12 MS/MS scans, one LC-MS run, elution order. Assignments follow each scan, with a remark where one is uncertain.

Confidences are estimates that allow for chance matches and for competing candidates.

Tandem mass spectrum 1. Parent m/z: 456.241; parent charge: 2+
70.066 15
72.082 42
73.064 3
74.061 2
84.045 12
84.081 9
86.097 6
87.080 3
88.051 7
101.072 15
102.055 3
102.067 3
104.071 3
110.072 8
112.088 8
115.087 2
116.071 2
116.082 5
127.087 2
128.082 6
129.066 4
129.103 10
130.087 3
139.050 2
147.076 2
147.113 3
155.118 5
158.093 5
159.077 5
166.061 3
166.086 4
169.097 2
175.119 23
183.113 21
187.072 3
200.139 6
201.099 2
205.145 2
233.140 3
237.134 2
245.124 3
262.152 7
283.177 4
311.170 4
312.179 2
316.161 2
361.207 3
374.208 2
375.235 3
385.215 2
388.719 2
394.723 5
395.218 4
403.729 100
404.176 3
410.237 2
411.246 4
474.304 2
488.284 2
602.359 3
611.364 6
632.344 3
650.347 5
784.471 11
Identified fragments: -
Peptide: no reliable match

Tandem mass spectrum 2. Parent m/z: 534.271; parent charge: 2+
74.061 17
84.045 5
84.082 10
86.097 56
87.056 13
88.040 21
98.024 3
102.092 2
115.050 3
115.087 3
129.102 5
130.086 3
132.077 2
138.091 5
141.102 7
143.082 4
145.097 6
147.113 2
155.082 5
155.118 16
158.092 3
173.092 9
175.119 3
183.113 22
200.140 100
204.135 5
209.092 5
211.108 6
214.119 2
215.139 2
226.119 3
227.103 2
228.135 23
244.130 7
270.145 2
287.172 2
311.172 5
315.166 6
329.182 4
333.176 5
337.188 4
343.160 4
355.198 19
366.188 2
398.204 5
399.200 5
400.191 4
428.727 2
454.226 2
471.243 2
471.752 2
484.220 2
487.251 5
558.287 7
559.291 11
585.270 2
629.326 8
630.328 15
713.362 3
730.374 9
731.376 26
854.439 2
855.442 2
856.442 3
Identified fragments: -
Peptide: no peptide assigned

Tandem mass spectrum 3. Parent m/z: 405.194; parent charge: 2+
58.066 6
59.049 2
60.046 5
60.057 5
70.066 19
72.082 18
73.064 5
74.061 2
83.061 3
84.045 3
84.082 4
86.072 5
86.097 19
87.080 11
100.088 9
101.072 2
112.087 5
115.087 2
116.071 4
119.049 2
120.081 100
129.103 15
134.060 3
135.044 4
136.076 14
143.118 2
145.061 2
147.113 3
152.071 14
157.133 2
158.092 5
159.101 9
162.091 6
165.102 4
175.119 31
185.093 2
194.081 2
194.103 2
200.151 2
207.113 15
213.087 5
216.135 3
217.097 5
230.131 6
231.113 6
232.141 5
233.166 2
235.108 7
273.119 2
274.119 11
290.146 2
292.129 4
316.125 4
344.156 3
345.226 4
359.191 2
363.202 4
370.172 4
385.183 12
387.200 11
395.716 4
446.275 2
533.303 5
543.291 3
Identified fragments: -
Peptide: not identified

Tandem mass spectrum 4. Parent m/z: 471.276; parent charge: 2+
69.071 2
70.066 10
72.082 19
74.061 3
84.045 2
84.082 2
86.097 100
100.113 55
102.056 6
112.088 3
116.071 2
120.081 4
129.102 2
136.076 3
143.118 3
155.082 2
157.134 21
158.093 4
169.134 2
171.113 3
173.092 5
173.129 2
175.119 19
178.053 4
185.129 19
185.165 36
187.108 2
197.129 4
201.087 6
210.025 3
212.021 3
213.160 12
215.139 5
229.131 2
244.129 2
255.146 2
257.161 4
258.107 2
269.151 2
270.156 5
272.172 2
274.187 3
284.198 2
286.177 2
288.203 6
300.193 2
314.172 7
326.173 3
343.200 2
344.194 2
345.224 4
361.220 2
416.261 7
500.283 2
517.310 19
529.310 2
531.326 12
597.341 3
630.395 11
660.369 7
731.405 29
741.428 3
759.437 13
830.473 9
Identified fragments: -
Peptide: not identified

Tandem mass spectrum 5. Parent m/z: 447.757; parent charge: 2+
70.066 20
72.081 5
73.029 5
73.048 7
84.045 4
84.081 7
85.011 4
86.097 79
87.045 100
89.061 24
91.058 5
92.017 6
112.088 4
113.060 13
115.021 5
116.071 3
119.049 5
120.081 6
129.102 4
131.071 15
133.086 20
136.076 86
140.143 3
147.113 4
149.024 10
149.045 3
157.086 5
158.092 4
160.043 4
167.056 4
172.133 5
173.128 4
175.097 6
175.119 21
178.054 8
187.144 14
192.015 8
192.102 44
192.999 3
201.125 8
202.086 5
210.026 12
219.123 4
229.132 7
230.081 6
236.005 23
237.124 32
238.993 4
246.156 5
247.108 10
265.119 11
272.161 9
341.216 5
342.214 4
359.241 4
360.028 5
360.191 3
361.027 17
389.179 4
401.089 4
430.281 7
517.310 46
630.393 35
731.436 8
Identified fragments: -
Peptide: no peptide assigned

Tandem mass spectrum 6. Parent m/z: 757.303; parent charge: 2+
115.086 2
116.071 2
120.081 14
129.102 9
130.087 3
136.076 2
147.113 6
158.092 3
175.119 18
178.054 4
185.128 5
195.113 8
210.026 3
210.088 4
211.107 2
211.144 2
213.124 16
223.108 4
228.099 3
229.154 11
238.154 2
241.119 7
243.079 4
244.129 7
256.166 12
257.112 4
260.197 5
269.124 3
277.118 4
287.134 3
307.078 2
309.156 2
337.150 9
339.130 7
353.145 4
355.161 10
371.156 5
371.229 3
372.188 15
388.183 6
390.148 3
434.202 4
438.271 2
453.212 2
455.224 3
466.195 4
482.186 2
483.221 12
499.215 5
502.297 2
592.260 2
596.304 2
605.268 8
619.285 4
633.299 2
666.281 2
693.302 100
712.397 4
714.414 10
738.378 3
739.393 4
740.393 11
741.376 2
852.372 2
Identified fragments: -
Peptide: unassigned

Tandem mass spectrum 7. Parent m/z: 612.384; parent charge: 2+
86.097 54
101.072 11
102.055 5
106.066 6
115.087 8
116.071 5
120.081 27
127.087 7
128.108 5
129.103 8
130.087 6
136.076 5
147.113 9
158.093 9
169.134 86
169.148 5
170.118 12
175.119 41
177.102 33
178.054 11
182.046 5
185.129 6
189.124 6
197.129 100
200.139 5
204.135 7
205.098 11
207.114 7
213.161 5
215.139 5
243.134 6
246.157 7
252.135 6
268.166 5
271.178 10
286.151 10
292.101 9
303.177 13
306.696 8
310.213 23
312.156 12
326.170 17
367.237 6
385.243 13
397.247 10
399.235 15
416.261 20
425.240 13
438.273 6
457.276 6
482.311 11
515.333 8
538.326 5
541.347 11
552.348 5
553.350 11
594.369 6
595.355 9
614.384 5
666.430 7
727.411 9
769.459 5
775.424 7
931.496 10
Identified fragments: 175.119 y1 +R | 246.157 y2 +A | 303.177 y3 +G | 416.261 y4 +L | 197.129 b2 +VP | 310.213 b3 +I | 158.093 y1-NH3 | 286.151 y3-NH3 | 399.235 y4-NH3 | 169.134 a2 | 215.139 internal IT | 86.097 L/I immonium | 101.072 Q immonium
Peptide: VPITQRLLGAR
ID confidence: 0.80

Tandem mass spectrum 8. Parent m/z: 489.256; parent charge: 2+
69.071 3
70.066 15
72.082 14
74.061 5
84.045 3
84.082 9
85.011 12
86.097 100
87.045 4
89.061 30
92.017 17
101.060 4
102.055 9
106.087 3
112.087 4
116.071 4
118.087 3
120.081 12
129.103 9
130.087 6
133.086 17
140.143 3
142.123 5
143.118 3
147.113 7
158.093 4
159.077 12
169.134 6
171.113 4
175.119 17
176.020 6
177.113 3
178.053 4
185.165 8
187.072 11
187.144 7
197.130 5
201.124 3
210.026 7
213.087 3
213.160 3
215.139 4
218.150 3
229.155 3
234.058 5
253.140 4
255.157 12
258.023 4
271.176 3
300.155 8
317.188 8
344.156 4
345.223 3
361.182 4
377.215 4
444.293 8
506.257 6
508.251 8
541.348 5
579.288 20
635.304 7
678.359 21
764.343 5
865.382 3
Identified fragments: 175.119 y1 +R | 361.182 y3 +GE | 508.251 y4 +F | 579.288 y5 +A | 678.359 y6 +V | 187.072 b2 +DA | 300.155 b3 +I | 158.093 y1-NH3 | 344.156 y3-NH3 | 159.077 a2 | 143.118 internal VA-CO | 171.113 internal VA | 185.165 internal IV-CO | 213.160 internal IV | 72.082 V immonium | 84.045 E-H2O immonium | 86.097 L/I immonium | 102.055 E immonium | 112.087 R-NH3 immonium | 120.081 F immonium
Peptide: DAIVAFGER
ID confidence: 0.90
Apparently also in the isolation window: LTEEETTR [z=2] - 215.139 b2 | 377.215 y3 | 506.257 y4 | 635.304 y5 | 764.343 y6

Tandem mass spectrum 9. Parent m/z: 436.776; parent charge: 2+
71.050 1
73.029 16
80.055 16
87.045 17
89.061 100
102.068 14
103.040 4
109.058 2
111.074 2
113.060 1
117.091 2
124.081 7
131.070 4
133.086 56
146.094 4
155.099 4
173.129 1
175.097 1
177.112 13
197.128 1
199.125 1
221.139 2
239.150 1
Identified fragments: -
Peptide: none found

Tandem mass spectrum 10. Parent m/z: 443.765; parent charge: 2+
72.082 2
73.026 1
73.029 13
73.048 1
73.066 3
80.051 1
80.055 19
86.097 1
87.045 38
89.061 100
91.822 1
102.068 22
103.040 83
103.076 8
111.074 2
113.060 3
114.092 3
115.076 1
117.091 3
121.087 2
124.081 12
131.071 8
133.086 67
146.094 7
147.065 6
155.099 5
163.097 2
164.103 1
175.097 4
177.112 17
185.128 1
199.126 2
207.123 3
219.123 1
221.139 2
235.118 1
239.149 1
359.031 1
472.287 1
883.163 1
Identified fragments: -
Peptide: unassigned

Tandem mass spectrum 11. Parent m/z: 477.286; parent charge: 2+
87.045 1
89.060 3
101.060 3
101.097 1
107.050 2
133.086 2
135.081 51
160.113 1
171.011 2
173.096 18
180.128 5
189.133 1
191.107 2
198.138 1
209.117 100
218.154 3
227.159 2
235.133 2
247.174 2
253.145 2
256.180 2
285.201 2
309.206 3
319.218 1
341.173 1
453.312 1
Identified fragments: -
Peptide: none found

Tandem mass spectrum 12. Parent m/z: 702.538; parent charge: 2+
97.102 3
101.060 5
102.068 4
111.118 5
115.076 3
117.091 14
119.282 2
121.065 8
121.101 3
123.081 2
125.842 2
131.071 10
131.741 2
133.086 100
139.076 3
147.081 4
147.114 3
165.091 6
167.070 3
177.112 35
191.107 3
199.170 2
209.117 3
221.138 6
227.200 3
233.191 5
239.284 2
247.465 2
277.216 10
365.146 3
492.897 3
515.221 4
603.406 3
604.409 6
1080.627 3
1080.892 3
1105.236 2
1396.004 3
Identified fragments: -
Peptide: no reliable match

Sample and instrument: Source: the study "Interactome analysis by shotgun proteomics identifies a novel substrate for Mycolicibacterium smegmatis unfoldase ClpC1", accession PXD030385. The sample is from Mycolicibacterium smegmatis MC2 155. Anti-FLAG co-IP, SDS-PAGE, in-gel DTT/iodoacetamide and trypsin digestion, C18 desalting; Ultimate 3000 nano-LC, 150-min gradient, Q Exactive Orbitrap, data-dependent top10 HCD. Sample details: strain: MC2155; treatment: anti-FLAG co-immunoprecipitation. The protease used was trypsin. For these measurements the instrument was Q Exactive.